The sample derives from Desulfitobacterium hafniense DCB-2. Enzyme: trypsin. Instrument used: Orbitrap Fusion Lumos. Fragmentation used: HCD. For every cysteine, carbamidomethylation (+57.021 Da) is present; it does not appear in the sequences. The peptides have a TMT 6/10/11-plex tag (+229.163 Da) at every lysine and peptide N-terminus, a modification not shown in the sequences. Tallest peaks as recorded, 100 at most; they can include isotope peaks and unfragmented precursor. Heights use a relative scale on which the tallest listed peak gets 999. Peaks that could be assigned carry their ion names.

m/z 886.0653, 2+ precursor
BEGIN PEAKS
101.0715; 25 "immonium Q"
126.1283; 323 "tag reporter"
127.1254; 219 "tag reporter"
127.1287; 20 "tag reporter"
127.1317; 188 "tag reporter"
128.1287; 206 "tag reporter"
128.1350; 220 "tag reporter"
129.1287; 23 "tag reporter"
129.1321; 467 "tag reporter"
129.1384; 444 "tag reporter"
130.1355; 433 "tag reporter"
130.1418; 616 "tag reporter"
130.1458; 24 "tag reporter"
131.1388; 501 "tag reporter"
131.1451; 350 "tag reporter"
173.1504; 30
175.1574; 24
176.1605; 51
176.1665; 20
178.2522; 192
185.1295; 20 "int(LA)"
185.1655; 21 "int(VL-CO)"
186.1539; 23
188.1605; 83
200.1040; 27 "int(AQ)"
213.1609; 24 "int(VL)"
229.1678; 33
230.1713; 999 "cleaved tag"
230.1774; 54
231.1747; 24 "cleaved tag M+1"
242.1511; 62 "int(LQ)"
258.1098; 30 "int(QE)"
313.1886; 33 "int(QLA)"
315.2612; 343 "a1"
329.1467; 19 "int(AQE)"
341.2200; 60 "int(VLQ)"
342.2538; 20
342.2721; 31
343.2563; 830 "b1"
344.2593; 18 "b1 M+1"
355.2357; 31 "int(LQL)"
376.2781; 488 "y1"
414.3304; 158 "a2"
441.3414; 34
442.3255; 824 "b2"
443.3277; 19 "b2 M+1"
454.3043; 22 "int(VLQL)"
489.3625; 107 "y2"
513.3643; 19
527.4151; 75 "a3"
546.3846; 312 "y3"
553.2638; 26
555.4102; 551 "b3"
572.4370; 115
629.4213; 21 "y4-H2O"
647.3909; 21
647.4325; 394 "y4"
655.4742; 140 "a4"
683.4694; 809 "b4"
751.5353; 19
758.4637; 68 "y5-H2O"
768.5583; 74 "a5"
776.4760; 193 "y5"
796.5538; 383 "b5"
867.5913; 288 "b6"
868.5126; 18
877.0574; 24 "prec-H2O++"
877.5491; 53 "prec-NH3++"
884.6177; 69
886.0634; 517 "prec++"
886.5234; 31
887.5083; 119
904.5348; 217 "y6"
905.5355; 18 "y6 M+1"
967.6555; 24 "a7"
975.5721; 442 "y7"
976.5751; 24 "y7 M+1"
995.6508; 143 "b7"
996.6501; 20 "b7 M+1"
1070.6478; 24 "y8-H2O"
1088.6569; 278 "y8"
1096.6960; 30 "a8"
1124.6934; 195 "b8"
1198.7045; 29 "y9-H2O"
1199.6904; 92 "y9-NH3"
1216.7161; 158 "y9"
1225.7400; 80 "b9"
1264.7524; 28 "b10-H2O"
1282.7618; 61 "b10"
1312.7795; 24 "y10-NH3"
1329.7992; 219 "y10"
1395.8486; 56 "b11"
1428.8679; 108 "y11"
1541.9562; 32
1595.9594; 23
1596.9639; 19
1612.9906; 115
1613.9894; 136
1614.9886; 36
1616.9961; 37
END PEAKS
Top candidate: LVLQLAQETGIK
Confidence: almost certain
PTMs: only the fixed ones | Molecular formula: C75[13C]8H145N17[15N]2O22 | Monoisotopic mass: 1770.1021 Da | Error: +7.9 ppm | Explained intensity: 91% | Bonds covered: 11 of 11 | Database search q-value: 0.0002 | Protein: Periplasmic solute binding protein (Dhaf_2998, B8FYU8) | Residues: 282-293 | Protein's organism: Desulfitobacterium hafniense | Order not fixed by the main ion series: none